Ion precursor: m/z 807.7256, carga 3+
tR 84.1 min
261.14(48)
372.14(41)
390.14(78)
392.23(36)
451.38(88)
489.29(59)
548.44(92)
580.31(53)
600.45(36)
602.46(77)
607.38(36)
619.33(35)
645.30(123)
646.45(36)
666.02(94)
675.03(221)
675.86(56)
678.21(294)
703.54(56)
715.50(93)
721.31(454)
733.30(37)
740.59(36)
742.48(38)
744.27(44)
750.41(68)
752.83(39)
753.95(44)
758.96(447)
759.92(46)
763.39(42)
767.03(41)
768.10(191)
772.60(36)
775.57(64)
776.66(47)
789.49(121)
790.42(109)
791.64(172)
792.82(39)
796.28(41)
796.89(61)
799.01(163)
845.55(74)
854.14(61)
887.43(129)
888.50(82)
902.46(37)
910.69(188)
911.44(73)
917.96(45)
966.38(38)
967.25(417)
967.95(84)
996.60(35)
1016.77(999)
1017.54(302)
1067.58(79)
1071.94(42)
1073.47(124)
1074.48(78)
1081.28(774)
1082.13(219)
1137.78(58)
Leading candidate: (tmtpro)-SVHC(mmts)QAGDTVGEGDLLVELE (99%)
Modifications: a TMTpro tag on the N-terminus and methylthio (MMTS) blocking on C4 | Bonds covered: 10 of 19 | Protein match: Propionyl-CoA carboxylase alpha chain, mitochondrial (PCCA, P05165) | Location: 709-728 | Precursor neutral mass: 2420.155 Da | Stretches of unproven order: V2-V10, G13-D14
Assignments:
y2	261.14
y3	390.14
y4	489.29
y5	602.46
y6	715.50
y8	887.43
y10	1073.47
b1	392.23
b10++	675.03
b11++	703.54
b12++	768.10
b15++	910.69
b16++	967.25
b18++	1081.28
b19++	1137.78
y3-H2O	372.14
b10-H2O++	666.02
a3	600.45
b17++ or y9	1016.77
y8 isotope	888.50
y10 isotope	1074.48

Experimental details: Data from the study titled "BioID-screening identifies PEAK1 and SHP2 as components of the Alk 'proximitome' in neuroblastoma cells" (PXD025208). Species sampled: Homo sapiens. Sample details: strain: neuroblastoma cell line expressing inducible ALK-BirA*; material: cells; extract: streptavidin pull-down of biotinylated proteins. The peptides result from digestion with trypsin. These are CID spectra acquired on Orbitrap Fusion Lumos. Low-resolution MS/MS; allow 0.5 m/z on fragment masses.